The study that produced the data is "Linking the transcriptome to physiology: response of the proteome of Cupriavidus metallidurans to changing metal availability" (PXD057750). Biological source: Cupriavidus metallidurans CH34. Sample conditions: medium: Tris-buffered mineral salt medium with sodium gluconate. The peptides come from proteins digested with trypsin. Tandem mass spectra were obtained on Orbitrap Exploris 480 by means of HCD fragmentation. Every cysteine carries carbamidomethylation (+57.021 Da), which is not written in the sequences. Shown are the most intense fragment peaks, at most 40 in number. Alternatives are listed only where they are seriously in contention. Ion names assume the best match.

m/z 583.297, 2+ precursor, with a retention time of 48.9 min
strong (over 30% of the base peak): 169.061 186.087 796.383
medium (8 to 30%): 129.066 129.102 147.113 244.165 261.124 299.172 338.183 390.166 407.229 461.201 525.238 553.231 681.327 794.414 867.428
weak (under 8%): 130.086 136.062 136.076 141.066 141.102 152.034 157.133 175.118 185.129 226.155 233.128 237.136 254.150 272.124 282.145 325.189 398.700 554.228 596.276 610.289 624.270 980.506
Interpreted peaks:
129.102,y1-H2O+
130.086,y1-NH3+
136.076,immonium Y
147.113,y1+
157.133,LA-CO internal
169.061,b2-NH3+
185.129,LA internal
186.087,b2+
226.155,y2-H2O+
233.128,PY-CO internal
244.165,y2+
261.124,PY internal
282.145,b3-NH3+
299.172,b3+
390.166,PYE internal
398.700,y6++
407.229,y3+
461.201,APYE internal
553.231,PYEY internal
681.327,y5-H2O+
796.383,y6+
867.428,y7+
980.506,y8+
Sequence: GQLAPYEYPK - almost certain
PTMs: none; Monoisotopic mass: 1164.5815 Da; Bonds covered: 6 of 9; Organism: Cupriavidus metallidurans; Order not fixed by the main ion series: G1-Q2, P5-E7